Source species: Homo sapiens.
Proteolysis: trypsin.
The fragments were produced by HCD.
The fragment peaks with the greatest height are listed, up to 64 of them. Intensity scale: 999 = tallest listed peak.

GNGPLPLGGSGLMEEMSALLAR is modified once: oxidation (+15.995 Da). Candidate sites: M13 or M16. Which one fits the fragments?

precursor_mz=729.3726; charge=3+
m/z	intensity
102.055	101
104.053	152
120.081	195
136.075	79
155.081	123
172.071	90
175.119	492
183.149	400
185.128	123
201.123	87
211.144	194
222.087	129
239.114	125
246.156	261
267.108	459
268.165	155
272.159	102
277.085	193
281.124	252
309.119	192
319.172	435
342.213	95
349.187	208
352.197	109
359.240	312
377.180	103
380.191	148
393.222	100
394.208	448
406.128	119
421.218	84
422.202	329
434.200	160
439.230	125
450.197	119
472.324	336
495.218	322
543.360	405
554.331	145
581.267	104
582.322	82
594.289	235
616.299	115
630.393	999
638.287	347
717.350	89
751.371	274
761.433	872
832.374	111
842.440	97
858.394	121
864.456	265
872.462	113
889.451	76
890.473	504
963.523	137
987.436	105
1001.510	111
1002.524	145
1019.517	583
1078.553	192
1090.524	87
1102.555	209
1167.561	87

Compatible with y7 at 761.433, y8 at 890.473 and y9 at 1019.517: M13. Not compatible: M16. The location is M13: GNGPLPLGGSGLM[Oxidation]EEMSALLAR.

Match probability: 99%
Fragment assignments: 175.119 [y1], 246.156 [y2], 359.240 [y3], 472.324 [y4], 543.360 [y5], 630.393 [y6], 761.433 [y7], 890.473 [y8], 1019.517 [y9], 172.071 [b2], 439.230 [b5], 342.213 [y3-NH3], 872.462 [y8-H2O], 1001.510 [y9-H2O], 1102.555 [y10-CH4SO], 309.119 [b4-NH3], 421.218 [b5-H2O], 422.202 [b5-NH3], 889.451 [b11-H2O], 155.081 [GP internal], 183.149 [PL-CO internal], 185.128 [AL internal], 211.144 [PL internal], 268.165 [GPL internal], 272.159 [SAL internal], 277.085 [M[Oxidation]E internal], 406.128 [M[Oxidation]EE internal], 102.055 [imm. E], 104.053 [imm. M]